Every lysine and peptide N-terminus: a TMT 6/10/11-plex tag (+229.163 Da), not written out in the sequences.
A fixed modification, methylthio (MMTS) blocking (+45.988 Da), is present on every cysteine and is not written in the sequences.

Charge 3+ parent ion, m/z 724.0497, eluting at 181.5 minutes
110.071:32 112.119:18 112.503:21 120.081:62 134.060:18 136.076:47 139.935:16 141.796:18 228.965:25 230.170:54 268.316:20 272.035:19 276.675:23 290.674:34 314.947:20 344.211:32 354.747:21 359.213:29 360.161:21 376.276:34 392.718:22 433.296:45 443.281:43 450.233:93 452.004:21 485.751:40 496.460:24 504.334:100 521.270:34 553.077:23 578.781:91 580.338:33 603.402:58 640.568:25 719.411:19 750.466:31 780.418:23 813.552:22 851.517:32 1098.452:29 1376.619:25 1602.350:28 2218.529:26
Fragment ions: y1 +K at 376.276, y2 +G at 433.296, y3 +A at 504.334, y4 +V at 603.402, y5 +F at 750.466, y6 +T at 851.517, b1 +N at 344.211, b2 +V at 443.281, b3 +H at 580.338, b3^2 at 290.674, b5^2 +FG at 392.718, b6^2 +D at 450.233, b7^2 +A at 485.751, b8^2 +A at 521.270, b9^2 +D at 578.781, H immonium at 110.071, F immonium at 120.081, Y immonium at 136.076, whole tag at 230.170
Possible peptides:
- NVHFGDAADYTFVAGK - 0.99
Molecular formula: C94[13C]8H150N22[15N]2O28 | Precursor error: +0.6 ppm | Explained intensity: 63% | Backbone bonds with an ion: 14 of 15 | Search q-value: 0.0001 | Organism: Oryctolagus cuniculus

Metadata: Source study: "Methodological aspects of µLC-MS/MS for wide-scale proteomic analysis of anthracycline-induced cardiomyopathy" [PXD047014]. The analysed material came from Oryctolagus cuniculus. Sample conditions: strain: New Zealand White; material: left ventricular myocardium; tmt channels: daunorubicin-treated and saline control, 3 animals each. Protein digestion was performed with trypsin. The measurements used Q Exactive as the mass spectrometer and HCD for fragmentation.